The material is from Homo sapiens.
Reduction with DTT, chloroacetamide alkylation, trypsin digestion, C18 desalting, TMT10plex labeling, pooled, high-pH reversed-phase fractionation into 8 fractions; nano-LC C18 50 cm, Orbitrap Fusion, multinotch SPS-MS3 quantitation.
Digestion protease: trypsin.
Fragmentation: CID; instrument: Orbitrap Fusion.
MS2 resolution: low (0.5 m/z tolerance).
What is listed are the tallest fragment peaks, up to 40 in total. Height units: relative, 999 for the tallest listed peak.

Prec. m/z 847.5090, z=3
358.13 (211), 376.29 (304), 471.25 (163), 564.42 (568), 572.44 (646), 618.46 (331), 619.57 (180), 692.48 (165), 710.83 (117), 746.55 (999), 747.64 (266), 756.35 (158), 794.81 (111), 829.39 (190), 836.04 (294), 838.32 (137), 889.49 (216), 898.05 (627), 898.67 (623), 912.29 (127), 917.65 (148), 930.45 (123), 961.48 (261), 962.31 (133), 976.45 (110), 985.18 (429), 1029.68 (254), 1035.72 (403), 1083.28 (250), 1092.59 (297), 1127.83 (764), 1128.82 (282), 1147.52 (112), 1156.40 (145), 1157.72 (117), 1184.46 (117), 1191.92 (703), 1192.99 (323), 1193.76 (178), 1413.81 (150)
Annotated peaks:
  376.29 y1 +K[+229.1629]
  572.44 y3 +PV
  1127.83 y6 +PTK[+229.1629]
  564.42 y6^2+
  692.48 y8^2+ +QQ
  898.05 y12^2+
  1035.72 y14^2+ +FQ
  1092.59 y15^2+ +I
  471.25 b2 +[+229.1629]-QI
  618.46 b3 +F
  746.55 b4 +Q
  930.45 b6 +PS
  1029.68 b7 +V
  1157.72 b8 +Q
  1413.81 b10 +QQ
  985.18 b13^2+ +PTK[+229.1629]
  756.35 b11^2+ or y9^2+
  1083.28 b15^2+ or y15-H2O^2+
  747.64 b4 13C
  1128.82 y6 13C
Match: [+229.1629]-QIFQPSVQQQPTK[+229.1629]PVK[+229.1629] (confidence 0.99)
Modifications: a TMT 6/10/11-plex tag on the N-terminus, a TMT 6/10/11-plex tag on K13 and a TMT 6/10/11-plex tag on K16; Formula: C108[13C]12H197N26[15N]3O30; Taxon: Homo sapiens; Measured neutral mass: 2539.505 Da